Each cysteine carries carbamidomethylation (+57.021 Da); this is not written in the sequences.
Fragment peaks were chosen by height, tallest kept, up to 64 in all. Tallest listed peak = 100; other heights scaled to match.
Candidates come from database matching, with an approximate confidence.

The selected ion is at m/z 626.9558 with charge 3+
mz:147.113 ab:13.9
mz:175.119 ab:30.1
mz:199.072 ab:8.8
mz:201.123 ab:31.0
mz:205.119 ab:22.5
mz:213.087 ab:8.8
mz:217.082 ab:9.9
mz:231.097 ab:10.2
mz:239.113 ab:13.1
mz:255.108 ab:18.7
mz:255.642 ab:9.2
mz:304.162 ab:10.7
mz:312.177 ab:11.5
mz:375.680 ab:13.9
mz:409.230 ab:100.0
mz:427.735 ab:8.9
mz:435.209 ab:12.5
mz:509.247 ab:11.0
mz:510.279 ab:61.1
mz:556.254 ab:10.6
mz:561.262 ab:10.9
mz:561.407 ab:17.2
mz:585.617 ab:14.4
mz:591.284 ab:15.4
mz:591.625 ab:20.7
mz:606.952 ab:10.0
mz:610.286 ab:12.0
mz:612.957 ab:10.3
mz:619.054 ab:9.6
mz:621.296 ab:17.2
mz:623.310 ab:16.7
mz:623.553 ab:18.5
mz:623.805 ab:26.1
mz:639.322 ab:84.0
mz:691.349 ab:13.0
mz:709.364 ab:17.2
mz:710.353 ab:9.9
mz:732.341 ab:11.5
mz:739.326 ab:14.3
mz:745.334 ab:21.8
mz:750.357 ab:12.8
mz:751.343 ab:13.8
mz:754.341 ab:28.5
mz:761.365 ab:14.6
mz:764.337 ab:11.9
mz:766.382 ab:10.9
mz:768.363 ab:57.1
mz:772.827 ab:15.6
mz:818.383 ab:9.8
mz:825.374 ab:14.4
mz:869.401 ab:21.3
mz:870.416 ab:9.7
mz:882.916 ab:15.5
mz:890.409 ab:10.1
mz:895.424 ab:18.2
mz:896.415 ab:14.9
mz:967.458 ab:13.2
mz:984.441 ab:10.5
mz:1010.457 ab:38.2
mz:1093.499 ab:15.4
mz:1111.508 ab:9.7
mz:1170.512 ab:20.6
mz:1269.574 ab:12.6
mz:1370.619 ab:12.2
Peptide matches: {"[Carbamyl]-AASVHTVGEDTEETPHR": "very strong"}
Theoretical neutral mass: 1877.8504 Da
Mass error: -2.6 ppm
Bond coverage: 14 of 16
From protein: Ribonucleases P/MRP protein subunit POP1 (POP1, Q99575)
Species: Homo sapiens
Observed mass: 1877.846 Da
Matched peaks: y1 175.119; int. DT-H2O 199.072; int. TV 201.123; y3 2+ 205.119; int. TE-H2O 213.087; int. DT 217.082; int. TE 231.097; int. HT 239.113; b3-H2O 255.108; y4 2+ 255.642; y2 312.177; y6-H2O 2+ 375.680; y3 409.230; y7 2+ 435.209; b5 509.247; y4 510.279; b11 2+ 556.254; y5 639.322; b7-H2O 691.349; b7 709.364; y13-H2O 2+ 745.334; y6-H2O 750.357; y6-NH3 751.343; y13 2+ 754.341; b8 766.382; y6 768.363; y7 869.401; y16 2+ 882.916; b9 895.424; y8 984.441; b10 1010.457; b11-H2O 1093.499; b11 1111.508; y10 1170.512; y11 1269.574; y12 1370.619

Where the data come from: The sample analysed here came from Homo sapiens. Conditions of this sample: strain: NB4; material: cells; medium: RPMI-1640; method: label-free nanoLC-MS/MS, Q Exactive, Top10 HCD. Peptides were generated by digestion with trypsin. The fragments were produced by HCD.